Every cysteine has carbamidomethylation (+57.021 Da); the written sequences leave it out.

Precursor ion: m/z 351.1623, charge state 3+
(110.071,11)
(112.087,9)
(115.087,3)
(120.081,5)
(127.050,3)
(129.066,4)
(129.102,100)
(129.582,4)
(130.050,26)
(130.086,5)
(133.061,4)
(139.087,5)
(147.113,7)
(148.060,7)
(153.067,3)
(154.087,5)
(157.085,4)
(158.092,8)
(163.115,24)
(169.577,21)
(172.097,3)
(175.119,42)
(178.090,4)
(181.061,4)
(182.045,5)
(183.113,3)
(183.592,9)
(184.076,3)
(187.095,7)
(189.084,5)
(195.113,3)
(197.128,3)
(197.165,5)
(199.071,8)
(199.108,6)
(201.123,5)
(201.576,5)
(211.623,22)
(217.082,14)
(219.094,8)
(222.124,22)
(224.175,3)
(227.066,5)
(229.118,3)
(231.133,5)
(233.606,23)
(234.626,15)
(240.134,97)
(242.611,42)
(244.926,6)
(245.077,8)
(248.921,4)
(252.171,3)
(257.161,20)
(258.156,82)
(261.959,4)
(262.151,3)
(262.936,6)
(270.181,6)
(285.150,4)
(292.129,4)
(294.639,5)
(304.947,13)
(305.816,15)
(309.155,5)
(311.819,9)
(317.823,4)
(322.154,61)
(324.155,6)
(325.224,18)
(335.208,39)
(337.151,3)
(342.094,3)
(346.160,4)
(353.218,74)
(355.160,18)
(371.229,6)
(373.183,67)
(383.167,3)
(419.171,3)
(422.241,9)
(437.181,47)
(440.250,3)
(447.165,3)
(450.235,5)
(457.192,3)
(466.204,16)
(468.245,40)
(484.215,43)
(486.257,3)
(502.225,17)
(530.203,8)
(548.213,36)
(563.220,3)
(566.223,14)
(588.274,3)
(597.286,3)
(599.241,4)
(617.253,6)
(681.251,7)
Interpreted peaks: 240.134 b2-H2O | 258.156 y2-CH4SO | 353.218 b3-H2O | 373.183 y3-CH4SO | 322.154 y2 | 437.181 y3 | 175.119 y1 | 468.245 b4-H2O | 548.213 y4-H2O | 502.225 y4-CH4SO | 234.626 b4-H2O(2+) | 566.223 y4 | 112.087 R-NH3 immonium | 158.092 y1-NH3 | 219.094 y3(2+) | 681.251 y5 | 187.095 y3-CH4SO(2+) | 617.253 y5-CH4SO | 371.229 b3 | 153.067 y2-NH3(2+) | 597.286 b5-H2O | 419.171 y3-H2O | 486.257 b4
Candidates, best first:
#1 EKIN(+0.98)EDM(+15.99)R: almost certain, 99%
Mods: deamidation on N4 and oxidation on M7 | Chemical formula: C41H70N12O18S | Calculated monoisotopic mass: 1050.4652 Da | Matched intensity: 46% | Bonds covered: 5 of 7 | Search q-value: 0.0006 | Protein: DNA repair protein RAD50 (RAD50, Q92878) | Location: 995-1002 | Species: Homo sapiens | Observed mass: 1050.465 Da | Residues the ladder does not order: E1-I3

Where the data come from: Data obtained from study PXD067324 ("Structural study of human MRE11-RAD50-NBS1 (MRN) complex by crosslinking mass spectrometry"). Organism of origin: Homo sapiens. Sample details: material: purified recombinant MRN complex with ATM and DNA; strain: Expi293F (expression host); treatment: BS3 crosslinking with 80 bp dsDNA, ATP and ATM; extract: in-gel trypsin digest. Peptides were produced with trypsin as the protease. MS/MS acquired on Orbitrap Exploris 480. Note that fragments of known charge are reported as if singly charged.